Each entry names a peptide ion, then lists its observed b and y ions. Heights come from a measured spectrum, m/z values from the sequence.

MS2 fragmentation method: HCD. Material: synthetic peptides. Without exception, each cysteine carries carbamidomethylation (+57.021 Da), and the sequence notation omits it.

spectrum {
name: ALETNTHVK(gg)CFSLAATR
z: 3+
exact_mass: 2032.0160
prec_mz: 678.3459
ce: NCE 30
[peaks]
175.119: 9.0 <y1>
185.128: 33.0 <b2>
276.167: 2.0 <y2>
314.171: 5.0 <b3>
347.204: 7.0 <y3>
418.241: 16.0 <y4>
463.232: 3.0 <y8^2>
531.325: 12.0 <y5>
584.301: 5.0 <y9^2>
618.357: 22.0 <y6>
633.835: 2.0 <y10^2>
702.364: 31.0 <y11^2>
752.888: 16.0 <y12^2>
765.425: 13.0 <y7>
809.910: 12.0 <y13^2>
860.433: 66.0 <y14^2>
866.437: 6.0 <b8>
924.955: 97.0 <y15^2>
925.456: 100.0 <y8>
981.497: 6.0 <y16^2>
1167.594: 19.0 <y9>
1266.662: 9.0 <y10>
}

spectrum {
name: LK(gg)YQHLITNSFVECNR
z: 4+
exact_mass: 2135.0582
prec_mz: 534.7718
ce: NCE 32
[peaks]
175.119: 6.0 <y1>
289.162: 6.0 <y2>
289.621: 1.0 <y4^2>
339.155: 4.0 <y5^2>
356.229: 4.0 <b2>
392.709: 6.0 <b5^2>
438.238: 2.0 <b10^3>
449.193: 32.0 <y3>
449.251: 9.0 <b6^2>
505.793: 11.0 <b7^2>
519.293: 2.0 <b3>
556.317: 10.0 <b8^2>
578.235: 100.0 <y4>
613.338: 11.0 <b9^2>
647.351: 2.0 <b4>
656.854: 24.0 <b10^2>
677.304: 68.0 <y5>
730.388: 2.0 <b11^2>
784.410: 5.0 <b5>
824.372: 4.0 <y6>
897.494: 7.0 <b6>
1010.578: 11.0 <b7>
1111.626: 2.0 <b8>
1312.701: 1.0 <b10>
}

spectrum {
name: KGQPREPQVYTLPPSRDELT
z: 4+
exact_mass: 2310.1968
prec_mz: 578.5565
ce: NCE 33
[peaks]
120.066: 51.1 <y1>
186.124: 2.2 <b2>
233.150: 5.6 <y2>
314.182: 4.4 <b3>
409.206: 7.8 <y7^2>
428.895: 3.3 <b11^3>
457.733: 100.0 <y8^2>
461.249: 28.9 <b8^2>
510.783: 55.6 <b9^2>
567.336: 5.6 <b5>
592.315: 40.0 <b10^2>
612.336: 3.3 <b16^3>
633.320: 4.4 <y5>
634.330: 50.0 <y16^3>
642.838: 73.4 <b11^2>
693.692: 8.9 <b18^3>
696.379: 4.4 <b6>
699.380: 27.8 <b12^2>
720.352: 10.0 <y6>
731.387: 3.3 <b19^3>
817.405: 91.1 <y7>
914.458: 52.2 <y8>
921.490: 6.7 <b8>
1020.559: 5.6 <b9>
1027.542: 3.3 <y9>
1040.035: 4.4 <b18^2>
}

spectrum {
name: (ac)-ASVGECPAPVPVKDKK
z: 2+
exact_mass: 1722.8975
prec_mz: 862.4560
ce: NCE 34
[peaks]
147.113: 10.0 <y1>
201.087: 21.0 <b2>
275.208: 26.0 <y2>
300.155: 51.0 <b3>
357.177: 56.0 <b4>
390.235: 13.0 <y3>
455.790: 3.0 <y8^2>
486.219: 19.0 <b5>
491.308: 2.0 <y9^2>
518.330: 20.0 <y4>
539.835: 6.0 <y10^2>
617.398: 3.0 <y5>
619.850: 13.0 <y11^2>
646.250: 6.0 <b6>
712.882: 8.0 <y13^2>
714.451: 100.0 <y6>
743.303: 1.0 <b7>
762.416: 5.0 <y14^2>
805.932: 7.0 <y15^2>
813.519: 4.0 <y7>
814.340: 2.0 <b8>
910.572: 49.0 <y8>
981.609: 12.0 <y9>
1010.461: 1.0 <b10>
1078.662: 68.0 <y10>
1238.693: 18.0 <y11>
1367.735: 4.0 <y12>
1424.757: 26.0 <y13>
1449.704: 7.0 <b14>
1523.825: 2.0 <y14>
}

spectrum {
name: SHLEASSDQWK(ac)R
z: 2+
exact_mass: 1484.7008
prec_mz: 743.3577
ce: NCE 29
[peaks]
175.119: 7.0 <y1>
225.098: 100.0 <b2>
338.182: 45.0 <b3>
345.224: 4.0 <y2>
467.225: 21.0 <b4>
531.304: 4.0 <y3>
538.262: 13.0 <b5>
625.294: 5.0 <b6>
659.362: 18.0 <y4>
699.842: 18.0 <y11^2>
774.389: 5.0 <y5>
827.353: 4.0 <b8>
861.421: 13.0 <y6>
948.453: 32.0 <y7>
955.412: 2.0 <b9>
1019.490: 44.0 <y8>
1141.491: 2.0 <b10>
1148.533: 64.0 <y9>
1261.617: 77.0 <y10>
1311.596: 3.0 <b11>
}

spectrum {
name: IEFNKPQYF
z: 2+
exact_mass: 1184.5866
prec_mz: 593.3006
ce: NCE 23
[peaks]
166.086: 11.0 <y1>
243.134: 70.0 <b2>
329.150: 16.0 <y2>
390.202: 7.0 <b3>
429.229: 2.0 <b7^2>
472.237: 8.0 <y7^2>
504.245: 3.0 <b4>
510.761: 13.0 <b8^2>
536.759: 2.0 <y8^2>
554.261: 16.0 <y4>
632.340: 4.0 <b5>
682.356: 7.0 <y5>
796.399: 17.0 <y6>
857.452: 19.0 <b7>
943.467: 100.0 <y7>
1020.515: 10.0 <b8>
1072.510: 21.0 <y8>
}

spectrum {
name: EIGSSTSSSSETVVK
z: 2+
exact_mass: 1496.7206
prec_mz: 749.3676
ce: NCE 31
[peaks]
147.113: 17.0 <y1>
243.134: 30.0 <b2>
246.181: 25.0 <y2>
300.155: 9.0 <b3>
345.250: 10.0 <y3>
387.187: 5.0 <b4>
446.297: 25.0 <y4>
575.340: 7.0 <y5>
662.372: 22.0 <y6>
684.846: 2.0 <y14^2>
749.404: 39.0 <y7>
836.436: 61.0 <y8>
923.468: 97.0 <y9>
1024.516: 65.0 <y10>
1111.548: 56.0 <y11>
1198.580: 18.0 <y12>
1255.601: 100.0 <y13>
}

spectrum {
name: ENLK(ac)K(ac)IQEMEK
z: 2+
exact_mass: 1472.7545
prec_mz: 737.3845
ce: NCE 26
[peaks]
147.113: 12.0 <y1>
244.093: 23.0 <b2>
276.155: 12.0 <y2>
357.177: 8.0 <b3>
407.196: 18.0 <y3>
474.247: 2.0 <y7^2>
527.282: 12.0 <b4>
536.238: 26.0 <y4>
559.300: 30.0 <y8^2>
615.842: 40.0 <y9^2>
664.297: 55.0 <y5>
672.863: 3.0 <y10^2>
697.388: 12.0 <b5>
777.381: 72.0 <y6>
810.472: 7.0 <b6>
938.531: 2.0 <b7>
947.487: 100.0 <y7>
1067.573: 3.0 <b8>
1117.592: 43.0 <y8>
1198.614: 2.0 <b9>
1230.676: 14.0 <y9>
1327.656: 2.0 <b10>
}

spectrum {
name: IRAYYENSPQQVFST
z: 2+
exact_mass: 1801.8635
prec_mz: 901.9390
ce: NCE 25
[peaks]
120.066: 1.0 <y1>
207.098: 17.0 <y2>
270.192: 7.0 <b2>
341.230: 2.0 <b3>
354.166: 36.0 <y3>
453.234: 14.0 <y4>
499.241: 1.0 <b8^2>
504.293: 13.0 <b4>
547.767: 2.0 <b9^2>
581.293: 7.0 <y5>
611.796: 13.0 <b10^2>
675.826: 78.0 <b11^2>
725.360: 100.0 <b12^2>
796.399: 13.0 <b6>
798.894: 37.0 <b13^2>
806.404: 20.0 <y7>
842.410: 18.0 <b14^2>
893.436: 18.0 <y8>
910.442: 18.0 <b7>
997.474: 55.0 <b8>
1007.479: 2.0 <y9>
1094.526: 2.0 <b9>
1136.522: 2.0 <y10>
1222.585: 25.0 <b10>
1299.585: 2.0 <y11>
1350.644: 26.0 <b11>
1449.712: 37.0 <b12>
1596.781: 6.0 <b13>
}

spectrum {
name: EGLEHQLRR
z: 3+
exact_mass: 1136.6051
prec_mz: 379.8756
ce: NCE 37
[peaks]
175.119: 100.0 <y1>
187.071: 2.0 <b2>
222.656: 4.0 <y3^2>
286.685: 16.0 <y4^2>
331.220: 4.0 <y2>
355.214: 69.0 <y5^2>
419.736: 46.0 <y6^2>
444.304: 7.0 <y3>
476.278: 6.0 <y7^2>
504.789: 10.0 <y8^2>
572.363: 9.0 <y4>
709.422: 2.0 <y5>
}

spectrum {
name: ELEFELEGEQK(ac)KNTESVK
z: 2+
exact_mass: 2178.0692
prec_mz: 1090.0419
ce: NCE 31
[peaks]
243.134: 39.0 <b2>
333.213: 25.0 <y3>
372.177: 80.0 <b3>
519.245: 37.0 <b4>
645.338: 19.0 <y11^2>
648.288: 27.0 <b5>
677.346: 29.0 <y6>
805.441: 35.0 <y7>
830.923: 25.0 <y14^2>
904.457: 70.0 <y15^2>
975.547: 28.0 <y8>
1103.605: 26.0 <y9>
1289.670: 95.0 <y11>
1418.712: 100.0 <y12>
1531.796: 39.0 <y13>
}

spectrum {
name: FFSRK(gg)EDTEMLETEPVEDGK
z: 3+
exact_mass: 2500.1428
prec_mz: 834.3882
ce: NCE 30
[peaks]
147.113: 5.0 <y1>
204.134: 14.0 <y2>
295.144: 11.0 <b2>
319.161: 15.0 <y3>
448.204: 15.0 <y4>
538.277: 4.0 <b4>
547.272: 4.0 <y5>
563.270: 6.0 <b8^2>
627.791: 25.0 <b9^2>
644.325: 100.0 <y6>
693.311: 26.0 <b10^2>
749.853: 16.0 <b11^2>
773.368: 20.0 <y7>
814.375: 10.0 <b12^2>
864.898: 6.0 <b13^2>
874.415: 54.0 <y8>
909.458: 6.0 <b6>
1003.458: 55.0 <y9>
1024.485: 15.0 <b7>
1104.010: 6.0 <y18^2>
1116.542: 34.0 <y10>
1125.532: 6.0 <b8>
1247.582: 10.0 <y11>
1254.575: 19.0 <b9>
1385.615: 10.0 <b10>
}